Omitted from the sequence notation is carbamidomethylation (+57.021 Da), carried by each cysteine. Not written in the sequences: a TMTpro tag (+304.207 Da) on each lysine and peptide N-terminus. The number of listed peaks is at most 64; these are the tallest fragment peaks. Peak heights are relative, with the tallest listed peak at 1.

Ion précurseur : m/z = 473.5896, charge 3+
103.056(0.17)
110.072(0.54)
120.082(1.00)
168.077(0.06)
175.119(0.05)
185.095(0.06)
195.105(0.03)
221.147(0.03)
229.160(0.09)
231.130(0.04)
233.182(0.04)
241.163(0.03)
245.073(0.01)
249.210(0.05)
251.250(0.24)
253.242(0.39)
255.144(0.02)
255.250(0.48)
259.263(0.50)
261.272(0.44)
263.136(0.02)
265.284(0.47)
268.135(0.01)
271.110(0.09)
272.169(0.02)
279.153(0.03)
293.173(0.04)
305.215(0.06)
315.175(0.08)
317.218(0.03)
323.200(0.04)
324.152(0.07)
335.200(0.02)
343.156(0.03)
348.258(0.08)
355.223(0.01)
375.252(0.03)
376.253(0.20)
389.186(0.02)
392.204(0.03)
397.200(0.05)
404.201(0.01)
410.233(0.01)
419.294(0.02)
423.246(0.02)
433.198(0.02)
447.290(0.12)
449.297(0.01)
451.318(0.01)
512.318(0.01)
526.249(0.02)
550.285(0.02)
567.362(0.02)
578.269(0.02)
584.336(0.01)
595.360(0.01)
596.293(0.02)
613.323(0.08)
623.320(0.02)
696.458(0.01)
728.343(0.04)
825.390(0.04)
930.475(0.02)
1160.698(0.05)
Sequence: AAFPDGFHPR
Est. probability: 0.99
Modifications: only the fixed ones
Formula: C60[13C]7H96N16[15N]2O16
Mass error: +3.0 ppm
Matched intensity: 37%
Bond coverage: 7 of 9
Observed mass: 1417.747 Da
Stretches of unproven order: G6-H8
Annotation: 110.072 -> immonium H, 120.082 -> immonium F, 175.119 -> y1+, 255.144 -> y2-NH3+, 272.169 -> y2+, 305.215 -> cleaved tag, 348.258 -> a1+, 376.253 -> b1+, 392.204 -> y3-NH3+, 404.201 -> y7-H2O++, 419.294 -> a2+, 447.290 -> b2+, 596.293 -> y5-NH3+, 613.323 -> y5+, 728.343 -> y6+, 825.390 -> y7+

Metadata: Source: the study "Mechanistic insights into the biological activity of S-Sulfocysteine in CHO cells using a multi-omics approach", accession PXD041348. Sample: Cricetulus griseus. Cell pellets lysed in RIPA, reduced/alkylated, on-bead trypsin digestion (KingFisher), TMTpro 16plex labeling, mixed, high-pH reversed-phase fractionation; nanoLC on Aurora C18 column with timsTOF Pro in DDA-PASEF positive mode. Sample conditions: run type: fraction series; strain: CHO-K1 GS; material: cells; extract: tryptic peptides, high pH reversed-phase fraction; fraction: fraction 3. enzyme=trypsin. The peptides were measured on timsTOF Pro.